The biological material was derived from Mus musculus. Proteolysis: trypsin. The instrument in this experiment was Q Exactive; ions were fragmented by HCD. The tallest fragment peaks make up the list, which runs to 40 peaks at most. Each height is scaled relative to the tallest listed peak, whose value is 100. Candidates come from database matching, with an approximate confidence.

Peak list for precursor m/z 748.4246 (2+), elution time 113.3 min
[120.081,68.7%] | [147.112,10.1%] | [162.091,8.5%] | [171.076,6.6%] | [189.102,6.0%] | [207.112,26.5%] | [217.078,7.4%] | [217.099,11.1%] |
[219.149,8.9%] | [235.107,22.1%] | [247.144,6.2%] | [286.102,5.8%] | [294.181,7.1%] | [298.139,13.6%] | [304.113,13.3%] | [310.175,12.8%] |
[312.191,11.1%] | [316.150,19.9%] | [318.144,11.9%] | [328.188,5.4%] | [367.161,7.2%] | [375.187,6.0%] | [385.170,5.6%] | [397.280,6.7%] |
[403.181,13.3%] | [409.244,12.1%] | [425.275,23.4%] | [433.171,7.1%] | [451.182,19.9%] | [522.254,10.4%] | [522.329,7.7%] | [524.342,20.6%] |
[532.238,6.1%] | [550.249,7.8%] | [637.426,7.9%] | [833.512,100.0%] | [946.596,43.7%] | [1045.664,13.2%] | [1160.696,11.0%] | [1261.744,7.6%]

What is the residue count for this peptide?
13 amino acid residues.

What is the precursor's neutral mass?
Mass (neutral) 1494.835 Da, computed as (m/z − 1.00728) × 2.

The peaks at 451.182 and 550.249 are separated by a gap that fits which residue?
The difference is 99.067, which corresponds to valine (V), residue mass 99.068.

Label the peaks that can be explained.
147.112 y1
310.175 y2
409.244 y3
522.329 y4
833.512 y7
946.596 y8
1045.664 y9
1160.696 y10
1261.744 y11
235.107 b2
451.182 b4
550.249 b5
217.099 b2-H2O
318.144 b3-H2O
433.171 b4-H2O
532.238 b5-H2O
207.112 a2
522.254 a5
286.102 internal STD-H2O
294.181 internal LPT-H2O
298.139 internal TDV-H2O
304.113 internal STD
312.191 internal LPT
316.150 internal TDV
328.188 internal DVL
403.181 internal STDV
425.275 internal LPTL
524.342 internal PTLLV
120.081 Imm-F

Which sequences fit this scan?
{"FSTDVLPTLLVYK": "99%"}

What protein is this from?
Phosducin (Pdc, Q9QW08), residues 179 to 191.